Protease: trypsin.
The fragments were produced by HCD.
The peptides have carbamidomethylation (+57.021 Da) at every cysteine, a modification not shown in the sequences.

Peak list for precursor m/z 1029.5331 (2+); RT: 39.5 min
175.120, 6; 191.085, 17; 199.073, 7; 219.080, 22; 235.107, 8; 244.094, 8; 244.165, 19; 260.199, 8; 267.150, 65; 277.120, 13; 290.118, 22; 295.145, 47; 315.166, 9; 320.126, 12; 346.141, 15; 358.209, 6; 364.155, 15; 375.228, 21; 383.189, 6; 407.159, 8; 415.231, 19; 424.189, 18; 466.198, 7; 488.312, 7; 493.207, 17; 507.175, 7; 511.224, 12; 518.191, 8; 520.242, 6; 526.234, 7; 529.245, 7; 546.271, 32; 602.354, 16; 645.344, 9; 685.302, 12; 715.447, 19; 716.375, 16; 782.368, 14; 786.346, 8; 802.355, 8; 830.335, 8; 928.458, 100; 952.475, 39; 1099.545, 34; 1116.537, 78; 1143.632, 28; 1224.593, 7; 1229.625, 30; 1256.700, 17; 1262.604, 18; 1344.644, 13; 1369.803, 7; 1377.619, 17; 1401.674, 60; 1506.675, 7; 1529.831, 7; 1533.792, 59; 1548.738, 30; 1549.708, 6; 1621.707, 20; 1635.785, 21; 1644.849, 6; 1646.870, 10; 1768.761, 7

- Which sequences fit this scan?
  GINEDCLINNSILNIDIK (secure)

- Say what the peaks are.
  260.20 y2 | 267.15 b3-H2O | 375.23 y3 | 488.31 y4 | 511.22 b5-H2O | 602.35 y5 | 715.45 y6 | 802.36 b7 | 1143.63 y10 | 1256.70 y11 | 1369.80 y12 | 1529.83 y13 | 1644.85 y14
Another precursor seems to contribute: SMAFDEDYFGLEYDLSR (2+), giving 175.12 y1 | 219.08 b2 | 290.12 b3 | 782.37 y6 | 952.48 y8 | 1099.55 y9 | 1262.60 y10 | 1506.68 y12 | 1621.71 y13